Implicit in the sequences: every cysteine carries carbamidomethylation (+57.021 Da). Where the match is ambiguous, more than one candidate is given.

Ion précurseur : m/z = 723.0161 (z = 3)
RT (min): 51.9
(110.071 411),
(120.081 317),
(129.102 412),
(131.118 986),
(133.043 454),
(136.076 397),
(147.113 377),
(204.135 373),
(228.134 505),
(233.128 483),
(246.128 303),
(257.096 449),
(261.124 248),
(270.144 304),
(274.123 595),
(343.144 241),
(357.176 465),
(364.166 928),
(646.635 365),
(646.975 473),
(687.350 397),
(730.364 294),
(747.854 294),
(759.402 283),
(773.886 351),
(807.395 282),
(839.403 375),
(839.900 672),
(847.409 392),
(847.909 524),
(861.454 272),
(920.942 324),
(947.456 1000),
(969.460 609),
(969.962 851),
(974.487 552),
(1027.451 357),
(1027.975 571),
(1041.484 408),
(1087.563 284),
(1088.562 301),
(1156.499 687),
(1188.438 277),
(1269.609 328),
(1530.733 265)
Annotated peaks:
147.113 → y1 +K
204.135 → y2 +G
364.166 → y3 +C
807.395 → y7
1041.484 → y9 +AY
1156.499 → y10 +N[Deamidated]
1269.609 → y11 +I
847.409 → y15++
947.456 → y17++ +SI
274.123 → b2 +LC
129.102 → y1-H2O
343.144 → b3-H2O
246.128 → a2
110.071 → imm(H)
133.043 → imm(C(cam))
136.076 → imm(Y)
847.909 → y15++ M+1
Possible peptides: {"LCSISLSHIN[Deamidated]AYACLVCGK": "confident"}
Mods: deamidation on N10
Elemental formula: C92H151N25O29S3
Matched intensity: 40%
Cleavages seen: 9 of 18
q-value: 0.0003
Source protein: Ubiquitin carboxyl-terminal hydrolase 39 (USP39, Q53GS9)
Protein positions: 123-141
Protein's organism: Homo sapiens
Measured neutral mass: 2166.026 Da

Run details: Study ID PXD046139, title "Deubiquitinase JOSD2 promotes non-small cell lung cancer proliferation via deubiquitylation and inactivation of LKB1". The sample derives from Homo sapiens. The sample: material: cell lysate affinity pull-down. Proteins were cut into peptides with trypsin. The fragmentation method was HCD, and the measurements were made on Q Exactive Plus.